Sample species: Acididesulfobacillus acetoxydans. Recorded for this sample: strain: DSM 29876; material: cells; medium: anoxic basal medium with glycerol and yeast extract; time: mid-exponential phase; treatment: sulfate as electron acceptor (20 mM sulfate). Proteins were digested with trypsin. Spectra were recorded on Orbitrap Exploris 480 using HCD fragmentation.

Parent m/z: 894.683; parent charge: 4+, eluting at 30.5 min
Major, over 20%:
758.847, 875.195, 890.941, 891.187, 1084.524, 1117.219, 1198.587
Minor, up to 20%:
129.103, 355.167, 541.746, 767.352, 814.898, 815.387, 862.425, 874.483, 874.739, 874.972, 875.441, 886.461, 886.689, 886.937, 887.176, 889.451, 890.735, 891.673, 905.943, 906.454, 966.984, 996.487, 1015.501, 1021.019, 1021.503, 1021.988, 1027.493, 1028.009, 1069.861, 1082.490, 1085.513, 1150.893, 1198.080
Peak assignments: y15^2 at 862.425; y16^2 +S at 905.943; y18^2 +DQ at 1027.493; y19^2 +N at 1084.524; y22^2 +GGI at 1198.080; b7 at 767.352; b10 +VTD at 1082.490; b10^2 at 541.746; y1-H2O at 129.103; y22^2+i at 1198.587
Candidates, best first:
  ATFKDGM[Oxidation]VTDVGGINDQSFNEGAWNGLQKFGQK: possible, 60%
Precursor neutral mass: 3574.703 Da